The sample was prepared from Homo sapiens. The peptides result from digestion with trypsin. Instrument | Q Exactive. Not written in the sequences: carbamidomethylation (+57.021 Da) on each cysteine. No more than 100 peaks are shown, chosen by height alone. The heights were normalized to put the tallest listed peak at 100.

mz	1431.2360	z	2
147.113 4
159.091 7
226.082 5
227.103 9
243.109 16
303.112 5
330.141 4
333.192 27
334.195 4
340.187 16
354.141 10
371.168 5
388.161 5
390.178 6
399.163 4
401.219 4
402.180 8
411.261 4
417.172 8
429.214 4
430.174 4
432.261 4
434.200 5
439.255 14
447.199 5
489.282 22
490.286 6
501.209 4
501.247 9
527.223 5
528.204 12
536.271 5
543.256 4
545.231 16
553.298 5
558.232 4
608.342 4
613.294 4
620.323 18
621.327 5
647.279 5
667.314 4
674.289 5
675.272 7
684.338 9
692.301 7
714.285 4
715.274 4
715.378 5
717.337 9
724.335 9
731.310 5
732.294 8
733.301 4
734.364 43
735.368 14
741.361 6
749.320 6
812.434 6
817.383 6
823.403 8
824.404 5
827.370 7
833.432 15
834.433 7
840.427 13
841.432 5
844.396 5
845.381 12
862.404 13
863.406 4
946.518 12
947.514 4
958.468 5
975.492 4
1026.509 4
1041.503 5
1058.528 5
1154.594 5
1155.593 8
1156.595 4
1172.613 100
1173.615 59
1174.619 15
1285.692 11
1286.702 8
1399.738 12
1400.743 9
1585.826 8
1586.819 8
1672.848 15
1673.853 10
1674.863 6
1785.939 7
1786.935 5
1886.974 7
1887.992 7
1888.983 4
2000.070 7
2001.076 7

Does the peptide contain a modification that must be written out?
No reportable modification.

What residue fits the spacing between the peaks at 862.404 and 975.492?
Between the peaks lies a gap of 113.088, matching leucine or isoleucine (L/I), for which the residue mass is 113.084.

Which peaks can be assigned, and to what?
y1 = 147.11, immonium W = 159.09, internal-PE = 227.10, internal-QN = 243.11, internal-NMG = 303.11, internal-SQN = 330.14, y2 = 333.19, y2 isotope = 334.20, internal-IPE = 340.19, internal-QNQ = 371.17, internal-SWN = 388.16, internal-NQF = 390.18, b4-18 = 399.16, internal-VNMG = 402.18, b4 = 417.17, y3 = 432.26, internal-PELV = 439.26, internal-NQFG = 447.20, y4 = 489.28, y4 isotope = 490.29, internal-LSWN = 501.25, b5-18 = 527.22, b5-17 = 528.20, b5 = 545.23, internal-PELVN = 553.30, y5 = 620.32, y5 isotope = 621.33, b6-18 = 674.29, b6-17 = 675.27, internal-PELVNM = 684.34, b6 = 692.30, y6-17 = 717.34, b7-18 = 731.31, b7-17 = 732.29, b7-17 isotope = 733.30, y6 = 734.36, y6 isotope = 735.37, b7 = 749.32, y7 = 833.43, y7 isotope = 834.43, b8-18 = 844.40, b8-17 = 845.38, b8 = 862.40, b8 isotope = 863.41, y8 = 946.52, y8 isotope = 947.51, b9-17 = 958.47, b9 = 975.49, b10-18 = 1058.53, y10-18 = 1154.59, y10-17 = 1155.59, y10-17 isotope = 1156.60, y10 = 1172.61, y10 isotope = 1173.62, y10 2nd isotope = 1174.62, y11 = 1285.69, y11 isotope = 1286.70, y12 = 1399.74, y12 isotope = 1400.74, y13 = 1585.83, y13 isotope = 1586.82, y14 = 1672.85, y14 isotope = 1673.85, y14 2nd isotope = 1674.86, y15 = 1785.94, y15 isotope = 1786.94, y16 = 1886.97, y16 isotope = 1887.99, y16 2nd isotope = 1888.98, y17 = 2000.07, y17 isotope = 2001.08

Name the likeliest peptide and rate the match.
SSQNQFGILTLSWNIPELVNMGVWK
How sure: 0.99

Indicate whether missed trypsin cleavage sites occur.
No, none.

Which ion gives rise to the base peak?
The annotation at m/z 1172.613 is y10, which stands for the last 10 residues (PELVNMGVWK), charge 1+.